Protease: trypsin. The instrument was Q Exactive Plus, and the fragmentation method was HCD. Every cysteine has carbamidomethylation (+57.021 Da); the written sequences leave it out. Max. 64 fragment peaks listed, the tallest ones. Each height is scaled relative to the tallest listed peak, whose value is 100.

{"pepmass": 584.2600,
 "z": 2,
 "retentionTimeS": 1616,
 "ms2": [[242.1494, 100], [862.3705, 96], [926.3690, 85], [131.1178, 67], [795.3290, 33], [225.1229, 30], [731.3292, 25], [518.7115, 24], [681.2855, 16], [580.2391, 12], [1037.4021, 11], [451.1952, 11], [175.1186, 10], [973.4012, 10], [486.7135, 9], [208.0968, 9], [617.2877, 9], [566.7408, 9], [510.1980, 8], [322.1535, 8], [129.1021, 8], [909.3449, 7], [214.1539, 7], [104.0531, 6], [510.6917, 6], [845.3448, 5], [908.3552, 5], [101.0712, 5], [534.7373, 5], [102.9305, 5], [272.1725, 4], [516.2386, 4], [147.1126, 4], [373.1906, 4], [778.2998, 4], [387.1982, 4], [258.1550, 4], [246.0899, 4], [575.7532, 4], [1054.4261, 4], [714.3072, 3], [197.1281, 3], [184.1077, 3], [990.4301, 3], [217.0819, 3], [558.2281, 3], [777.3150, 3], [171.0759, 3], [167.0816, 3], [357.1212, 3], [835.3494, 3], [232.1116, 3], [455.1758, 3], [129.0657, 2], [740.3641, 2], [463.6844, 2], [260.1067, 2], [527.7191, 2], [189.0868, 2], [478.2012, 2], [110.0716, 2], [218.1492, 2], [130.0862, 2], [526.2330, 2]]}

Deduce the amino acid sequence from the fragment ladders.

In neutral form, the 2+ precursor at m/z 584.2600 has a mass of 1166.505 Da.

Stepping through the y ions from the C-terminus, beginning from water plus a proton (19.018):
y1 175.1186: +156.1008 = R
y2 322.1535: +147.0349 = M(+15.99)
y3 451.1952: +129.0417 = E
y4 580.2391: +129.0439 = E
y5 681.2855: +101.0464 = T
y6 795.3290: +114.0435 = N
y7 926.3690: +131.0400 = M
y8 1054.4261: +128.0571 = Q
The last y ion falls 113.09 short of MH+, which corresponds to L/I

b ions: N-terminus first, starting mass one proton (1.007):
b2 242.1494: +241.1421 = a mass that would fit L/I + Q
b3 373.1906: +131.0412 = M

The peptide comes out as LQMNTEEM(+15.99)R, calculated mass 1166.506 Da. The mass differences alone cannot distinguish L from I.

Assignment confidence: 99%
Fragment assignments: 175.1186 y1 +R | 322.1535 y2 +M(+15.99) | 451.1952 y3 +E | 580.2391 y4 +E | 681.2855 y5 +T | 795.3290 y6 +N | 926.3690 y7 +M | 463.6844 y7 2+ | 1054.4261 y8 +Q | 527.7191 y8 2+ | 242.1494 b2 +LQ | 373.1906 b3 +M | 258.1550 y2-CH4SO | 387.1982 y3-CH4SO | 516.2386 y4-CH4SO | 617.2877 y5-CH4SO | 731.3292 y6-CH4SO | 777.3150 y6-H2O | 778.2998 y6-NH3 | 862.3705 y7-CH4SO | 908.3552 y7-H2O | 909.3449 y7-NH3 | 455.1758 y7-NH3 2+ | 990.4301 y8-CH4SO | 1037.4021 y8-NH3 | 518.7115 y8-H2O 2+ | 225.1229 b2-NH3 | 214.1539 a2 | 232.1116 QM-CO internal | 246.0899 MN internal | 260.1067 QM internal | 101.0712 imm(Q) | 104.0531 imm(M)